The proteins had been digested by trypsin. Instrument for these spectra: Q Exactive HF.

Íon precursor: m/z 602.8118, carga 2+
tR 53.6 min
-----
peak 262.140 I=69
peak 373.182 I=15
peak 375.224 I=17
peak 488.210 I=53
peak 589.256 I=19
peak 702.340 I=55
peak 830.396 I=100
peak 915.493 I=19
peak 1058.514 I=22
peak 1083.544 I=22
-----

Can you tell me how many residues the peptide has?
Length: 10 residues.

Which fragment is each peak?
262.140 (y2), 375.224 (y3), 373.182 (b3), 488.210 (b4), 589.256 (b5), 702.340 (b6), 830.396 (b7), 1058.514 (b9)

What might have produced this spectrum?
  RTDDTLQLDK (high)

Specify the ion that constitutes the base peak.
m/z: 830.396 | Ion: b7 | Description: the first 7 residues (RTDDTLQ), charge 1+

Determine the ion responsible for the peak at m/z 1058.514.
m/z 1058.514 represents b9, namely the first 9 residues (RTDDTLQLD), charge 1+.